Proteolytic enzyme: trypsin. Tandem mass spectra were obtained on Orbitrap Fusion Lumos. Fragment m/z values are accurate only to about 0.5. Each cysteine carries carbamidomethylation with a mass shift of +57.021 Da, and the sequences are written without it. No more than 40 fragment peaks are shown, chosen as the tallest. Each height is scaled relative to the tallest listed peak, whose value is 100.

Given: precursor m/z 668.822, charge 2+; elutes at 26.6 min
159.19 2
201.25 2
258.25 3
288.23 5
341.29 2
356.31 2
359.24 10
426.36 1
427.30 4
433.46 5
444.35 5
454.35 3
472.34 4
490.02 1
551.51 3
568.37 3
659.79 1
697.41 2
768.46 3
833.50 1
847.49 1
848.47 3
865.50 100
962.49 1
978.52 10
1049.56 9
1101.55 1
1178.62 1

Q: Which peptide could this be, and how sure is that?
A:
  TGEALPAETYER (confident, 99%)

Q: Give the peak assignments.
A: 568.37 is y4, 697.41 is y5, 768.46 is y6, 865.50 is y7, 433.46 is y7(2+), 978.52 is y8, 1049.56 is y9, 159.19 is b2, 288.23 is b3, 359.24 is b4, 472.34 is b5, 847.49 is y7-H2O, 848.47 is y7-NH3, 341.29 is b4-H2O, 454.35 is b5-H2O, 444.35 is a5